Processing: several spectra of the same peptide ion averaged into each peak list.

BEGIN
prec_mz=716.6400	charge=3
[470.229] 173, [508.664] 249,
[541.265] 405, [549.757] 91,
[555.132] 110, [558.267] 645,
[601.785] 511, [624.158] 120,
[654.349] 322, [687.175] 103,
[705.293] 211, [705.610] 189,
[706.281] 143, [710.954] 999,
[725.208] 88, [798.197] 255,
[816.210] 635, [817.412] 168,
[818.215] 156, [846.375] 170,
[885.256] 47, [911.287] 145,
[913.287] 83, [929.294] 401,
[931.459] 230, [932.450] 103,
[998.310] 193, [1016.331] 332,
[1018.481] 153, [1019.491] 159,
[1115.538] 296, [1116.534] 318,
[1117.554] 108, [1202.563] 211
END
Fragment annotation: 470.23 -> y4; 541.27 -> y5 +A; 654.35 -> y6 +I; 817.41 -> y7 +Y; 931.46 -> y8 +N; 1018.48 -> y9 +S; 1115.54 -> y10 +P; 558.27 -> y10^2; 1202.56 -> y11 +S; 601.79 -> y11^2; 549.76 -> y10-17^2; 710.95 -> prec-17^3; 932.45 -> y8+i; 1019.49 -> y9+i; 1116.53 -> y10+i; 1117.55 -> y10+2i
Putative peptide: C[Carbamidomethyl]C[Carbamidomethyl]HGGC[Carbamidomethyl]TISPSNYIAHEGK (0.90)
Mods: carbamidomethylation on C1, carbamidomethylation on C2 and carbamidomethylation on C6; Chemical formula: C87H134N28O30S3; Theoretical neutral mass: 2146.8983 Da; Matched intensity: 57%; Residues whose order the peaks leave open: C1-I8, H16-K19

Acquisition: Material from Zea mays was analysed. Precursors were fragmented using CID.